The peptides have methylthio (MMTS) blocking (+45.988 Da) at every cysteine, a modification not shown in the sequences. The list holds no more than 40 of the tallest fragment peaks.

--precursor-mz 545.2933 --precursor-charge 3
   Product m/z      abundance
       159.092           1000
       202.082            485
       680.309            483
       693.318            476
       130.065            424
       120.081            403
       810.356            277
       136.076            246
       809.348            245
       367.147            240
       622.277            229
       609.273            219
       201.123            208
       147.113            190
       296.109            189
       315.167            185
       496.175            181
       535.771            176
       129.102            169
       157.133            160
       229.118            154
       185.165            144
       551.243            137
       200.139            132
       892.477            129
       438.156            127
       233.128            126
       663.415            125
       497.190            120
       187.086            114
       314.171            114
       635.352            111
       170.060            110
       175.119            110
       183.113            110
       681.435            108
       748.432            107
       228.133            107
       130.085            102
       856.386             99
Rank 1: QLVLLNPYAALCNR, confident
PTMs: only the fixed ones; Precursor error: +6.2 ppm; Matched intensity: 19%; Source protein: Tetratricopeptide repeat protein 36 (Ttc36, Q66H45); Protein positions: 157-170; Protein's organism: Rattus norvegicus; Precursor neutral mass: 1632.858 Da; Order taken from the database: Q1-N6, C12-N13
Assignments: 136.08 is imm Y, 175.12 is y1, 438.16 is y3, 551.24 is y4, 622.28 is y5, 663.42 is b6-H2O, 681.44 is b6, 693.32 is y6, 856.39 is y7
Likely co-fragmented peptide: SNLCATWEALEACK, charge 3, m/z 544.23; its peaks: 147.11 is y1, 202.08 is b2, 296.11 is y2, 315.17 is b3, 367.15 is y3, 609.27 is y5, 680.31 is y6, 809.35 is y7

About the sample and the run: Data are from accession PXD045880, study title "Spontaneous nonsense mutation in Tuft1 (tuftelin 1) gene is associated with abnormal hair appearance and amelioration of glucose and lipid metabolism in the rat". The material is from Rattus norvegicus. Experimental condition: strain: BXH6 recombinant inbred; material: liver; genotype: wild type. Digestion was done with trypsin. How were the spectra acquired? On Orbitrap Exploris 480, using HCD.